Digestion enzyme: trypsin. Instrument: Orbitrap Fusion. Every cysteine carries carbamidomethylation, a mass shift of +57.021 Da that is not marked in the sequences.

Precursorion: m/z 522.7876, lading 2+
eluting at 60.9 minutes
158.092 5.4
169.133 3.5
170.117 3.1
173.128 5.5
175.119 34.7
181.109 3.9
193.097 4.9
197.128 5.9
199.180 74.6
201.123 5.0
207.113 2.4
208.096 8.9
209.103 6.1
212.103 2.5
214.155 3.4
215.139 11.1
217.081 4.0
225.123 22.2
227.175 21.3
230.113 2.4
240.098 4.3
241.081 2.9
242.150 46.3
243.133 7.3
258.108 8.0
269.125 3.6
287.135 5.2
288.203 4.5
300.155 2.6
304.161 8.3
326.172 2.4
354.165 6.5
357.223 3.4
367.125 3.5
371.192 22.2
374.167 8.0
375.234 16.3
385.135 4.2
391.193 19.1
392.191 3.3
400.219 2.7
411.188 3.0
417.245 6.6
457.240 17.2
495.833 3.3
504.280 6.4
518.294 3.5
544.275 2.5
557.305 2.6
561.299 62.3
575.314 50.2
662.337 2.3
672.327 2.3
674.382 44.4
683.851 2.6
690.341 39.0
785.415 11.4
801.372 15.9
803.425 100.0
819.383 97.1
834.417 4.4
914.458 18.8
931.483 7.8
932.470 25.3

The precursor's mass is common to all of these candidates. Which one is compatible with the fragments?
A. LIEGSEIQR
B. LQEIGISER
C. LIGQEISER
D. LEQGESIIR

B

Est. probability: 99%
Annotation:
- 158.09: y1-NH3
- 173.13: int IS-CO
- 175.12: y1
- 201.12: int IS
- 214.16: a2
- 215.14: int EI-CO
- 217.08: int SE
- 225.12: b2-NH3
- 230.11: int QE-CO
- 240.10: int QE-H2O
- 242.15: b2
- 243.13: int EI
- 258.11: int QE
- 287.14: y2-NH3
- 300.16: int EIG
- 304.16: y2
- 354.17: b3-NH3
- 371.19: b3
- 374.17: y3-NH3
- 391.19: y3
- 457.24: y8-H2O^2
- 504.28: y4
- 544.28: y5-NH3
- 561.30: y5
- 674.38: y6
- 785.42: y7-H2O
- 803.43: y7
- 914.46: y8-NH3
- 931.48: y8
Probably mixed in: LLEDGTLER [z=2] - b2 227.18, y3 417.25, y4 518.29, y5 575.31, y6 690.34, y7 819.38, y8 932.47